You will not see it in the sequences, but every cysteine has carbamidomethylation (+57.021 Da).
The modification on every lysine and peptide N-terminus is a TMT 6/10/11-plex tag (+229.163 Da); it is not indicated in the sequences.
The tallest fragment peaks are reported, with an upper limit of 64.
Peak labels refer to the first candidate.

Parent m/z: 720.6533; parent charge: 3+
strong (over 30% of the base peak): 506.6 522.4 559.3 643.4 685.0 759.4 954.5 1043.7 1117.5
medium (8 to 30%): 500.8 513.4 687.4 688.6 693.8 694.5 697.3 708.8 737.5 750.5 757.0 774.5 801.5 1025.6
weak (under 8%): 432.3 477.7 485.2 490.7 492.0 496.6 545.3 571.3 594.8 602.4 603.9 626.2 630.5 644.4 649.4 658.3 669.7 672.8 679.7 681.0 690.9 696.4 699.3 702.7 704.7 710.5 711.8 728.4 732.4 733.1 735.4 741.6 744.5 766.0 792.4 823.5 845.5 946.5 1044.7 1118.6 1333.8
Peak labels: 513.4 (y11-H2O(2+)), 522.4 (y11(2+)), 559.3 (y5), 603.9 (y12(2+)), 630.5 (y6), 685.0 (b10-H2O(2+)), 687.4 (y7), 693.8 (b10(2+)), 728.4 (b11-H2O(2+)), 737.5 (b11(2+)), 757.0 (b12-H2O(2+)), 766.0 (b12(2+)), 774.5 (y8), 792.4 (b13-H2O(2+)), 801.5 (b13(2+)), 823.5 (b5), 845.5 (y9), 946.5 (y10), 954.5 (b6), 1025.6 (y11-H2O), 1043.7 (y11), 1044.7 (y11 M+1), 1117.5 (b7), 1118.6 (b7 M+1)
Top candidate: SCADCMYPTASGAPEASR
Estimated probability: 0.99
Elemental formula: C84[13C]4H139N24[15N]O32S3 | Monoisotopic mass: 2158.9285 Da | Precursor error: +4.4 ppm | Share of listed intensity explained: 52% | Cleavages seen: 9 of 17 | Organism: Homo sapiens | Order not shown by the fragments: S1-C5, P14-R18

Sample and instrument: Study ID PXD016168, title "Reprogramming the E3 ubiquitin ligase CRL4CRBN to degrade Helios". This sample is of Homo sapiens origin. The sample: run type: fraction series; strain: Jurkat; material: cells; health: T-cell acute lymphoblastic leukemia cell line; time: 4 hours; tmt channels: vehicle (DMSO) x3, ALV1 1 µM, ALV2 1 µM; fraction: 12. Digestion was done with trypsin. Spectra were acquired by CID fragmentation; the instrument was Orbitrap Fusion Lumos. Fragment m/z values are accurate only to about 0.5.